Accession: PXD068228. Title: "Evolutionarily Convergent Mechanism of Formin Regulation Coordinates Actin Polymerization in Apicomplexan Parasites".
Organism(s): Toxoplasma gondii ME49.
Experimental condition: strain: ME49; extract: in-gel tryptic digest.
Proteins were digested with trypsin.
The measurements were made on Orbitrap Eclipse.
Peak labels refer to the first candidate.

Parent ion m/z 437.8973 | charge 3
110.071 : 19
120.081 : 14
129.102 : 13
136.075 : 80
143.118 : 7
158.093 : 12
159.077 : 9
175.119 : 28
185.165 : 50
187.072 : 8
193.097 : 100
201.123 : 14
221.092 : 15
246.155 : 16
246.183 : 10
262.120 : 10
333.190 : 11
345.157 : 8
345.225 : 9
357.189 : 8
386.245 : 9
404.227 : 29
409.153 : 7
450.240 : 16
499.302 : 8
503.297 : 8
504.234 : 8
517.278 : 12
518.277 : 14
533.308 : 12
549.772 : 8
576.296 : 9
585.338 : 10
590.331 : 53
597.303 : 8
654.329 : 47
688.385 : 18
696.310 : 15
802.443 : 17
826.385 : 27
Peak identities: 110.071 [imm H], 158.093 [y1-NH3+], 175.119 [y1+], 246.155 [y2+], 333.190 [y3+], 404.227 [y4+], 503.297 [y5+], 696.310 [b6+], 802.443 [y8+]
Ranked matches:
1) LQMHGELVASAR, probability 90%
Mods: none; Chemical formula: C55H94N18O17S; Monoisotopic mass: 1310.6765 Da; Mass error: -4.9 ppm; Source protein: Bacterial alpha-2-macroglobulin MG10 domain-containing protein (TGME49_215910, A0A125YHY7); Order taken from the database: L1-H4, G5-E6